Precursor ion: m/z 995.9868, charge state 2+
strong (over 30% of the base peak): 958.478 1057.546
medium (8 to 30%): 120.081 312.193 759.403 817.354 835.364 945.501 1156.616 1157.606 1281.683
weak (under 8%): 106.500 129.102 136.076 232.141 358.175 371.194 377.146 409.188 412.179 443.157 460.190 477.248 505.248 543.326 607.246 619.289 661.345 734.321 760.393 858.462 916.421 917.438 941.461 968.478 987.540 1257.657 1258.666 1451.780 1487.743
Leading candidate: (pyro)-QVFFNDTVVPAENMLAGR - near certain, 99%
PTMs: cyclisation to pyroglutamate on the N-terminus
Precursor mass error: -1.4 ppm
Cleavages seen: 9 of 17
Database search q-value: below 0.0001
Protein match: Butyryl-CoA dehydrogenase (Celly_2543, F0RIL6)
Position in protein: 239-256
Stretches of unproven order: Q1-F3, P10-E12, N13-A16, G17-R18
Annotated peaks: imm F (120.081); y2 (232.141); b3 (358.175); internal FND (377.146); internal FFN (409.188); a4 (477.248); b4 (505.248); b5 (619.289); y6 (661.345); b6 (734.321); b7-H2O (817.354); b7 (835.364); b8-H2O (916.421); y9-NH3 (941.461); y9 (958.478); y10 (1057.546); y11 (1156.616); y12 (1257.657); y12 M+1 (1258.666)

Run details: Species in the dataset: Cellulophaga lytica and Pseudosulfitobacter pseudonitzschiae. Sample conditions: material: cells from agar colonies; medium: RMAR agar (1.2% agar). The protein sample was treated with trypsin for digestion. Note that the data were acquired on Orbitrap Exploris 480 with HCD fragmentation.